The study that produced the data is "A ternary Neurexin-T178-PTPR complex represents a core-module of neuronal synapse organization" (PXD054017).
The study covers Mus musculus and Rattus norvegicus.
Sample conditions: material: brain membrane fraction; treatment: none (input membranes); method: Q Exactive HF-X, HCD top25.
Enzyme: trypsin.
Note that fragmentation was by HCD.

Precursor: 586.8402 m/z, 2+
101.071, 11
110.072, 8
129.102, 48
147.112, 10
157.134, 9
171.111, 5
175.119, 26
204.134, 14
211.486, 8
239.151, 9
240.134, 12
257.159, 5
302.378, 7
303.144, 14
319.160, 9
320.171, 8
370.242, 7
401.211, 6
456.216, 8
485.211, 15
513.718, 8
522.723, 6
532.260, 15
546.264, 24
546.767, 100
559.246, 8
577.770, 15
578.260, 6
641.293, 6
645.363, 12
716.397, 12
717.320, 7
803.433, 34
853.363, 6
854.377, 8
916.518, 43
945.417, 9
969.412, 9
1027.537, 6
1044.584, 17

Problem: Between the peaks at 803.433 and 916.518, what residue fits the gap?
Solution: The distance between the peaks is 113.085, which fits the residue mass of leucine or isoleucine (L/I), 113.084.

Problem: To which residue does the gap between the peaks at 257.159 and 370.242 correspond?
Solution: The match is leucine or isoleucine (L/I): gap 113.083, residue mass 113.084.

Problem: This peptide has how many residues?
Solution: 11 residues long.

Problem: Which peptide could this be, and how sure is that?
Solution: KQISAIATQGR (almost certain)

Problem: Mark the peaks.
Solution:
101.071	Imm-Q
175.119	y1
239.151	b2-H2O
240.134	b2-NH3
257.159	b2
370.242	b3
645.363	y6
716.397	y7
803.433	y8
916.518	y9
1027.537	y10-NH3
1044.584	y10

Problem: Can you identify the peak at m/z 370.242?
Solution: m/z 370.242 represents b3, namely the first 3 residues (KQI), charge 1+.

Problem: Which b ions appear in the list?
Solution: b2 and b3.

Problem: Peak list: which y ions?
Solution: y1, y6, y7, y8, y9 and y10.